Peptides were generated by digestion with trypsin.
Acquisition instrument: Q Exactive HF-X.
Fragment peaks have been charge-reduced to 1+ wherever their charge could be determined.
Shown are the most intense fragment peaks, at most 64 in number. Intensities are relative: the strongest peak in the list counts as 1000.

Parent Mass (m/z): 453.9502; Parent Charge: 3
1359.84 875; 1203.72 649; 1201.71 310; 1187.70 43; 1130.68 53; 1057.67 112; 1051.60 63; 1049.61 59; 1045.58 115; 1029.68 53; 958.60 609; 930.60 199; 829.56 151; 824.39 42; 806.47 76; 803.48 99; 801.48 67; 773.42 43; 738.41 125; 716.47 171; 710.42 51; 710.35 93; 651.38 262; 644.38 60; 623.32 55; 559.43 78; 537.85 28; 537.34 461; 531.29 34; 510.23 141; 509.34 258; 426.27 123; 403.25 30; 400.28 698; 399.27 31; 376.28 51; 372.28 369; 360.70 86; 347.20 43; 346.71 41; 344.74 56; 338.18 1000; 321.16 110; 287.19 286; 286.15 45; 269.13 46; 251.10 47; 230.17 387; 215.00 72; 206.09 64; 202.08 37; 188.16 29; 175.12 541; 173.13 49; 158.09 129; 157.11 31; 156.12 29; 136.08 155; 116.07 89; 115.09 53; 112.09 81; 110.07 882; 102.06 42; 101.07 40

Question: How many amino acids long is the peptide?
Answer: Peptide length = 7 residues.

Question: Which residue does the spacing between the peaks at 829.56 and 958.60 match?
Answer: For a gap of 129.04, the match is glutamate (E), with residue mass 129.04.

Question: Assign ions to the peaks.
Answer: 101.07 is Q immonium, 102.06 is E immonium, 112.09 is R-NH3 immonium, 157.11 is y1-H2O, 158.09 is y1-NH3, 175.12 is y1, 230.17 is intact tag, 286.15 is y2-NH3, 531.29 is y4, 559.43 is a1, 644.38 is y5, 716.47 is b2, 773.42 is y6, 829.56 is b3, 930.60 is a4, 958.60 is b4, 1029.68 is a5, 1057.67 is b5, 1359.84 is parent

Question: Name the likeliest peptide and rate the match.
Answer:
1. (+229.16)-K(+229.16)ELEVQR (confidence 90%)
2. (+229.16)-K(+229.16)EIEVQR (confidence 5%)
The I/L forms fit the peaks equally well.

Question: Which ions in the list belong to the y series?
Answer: y1, y4, y5 and y6.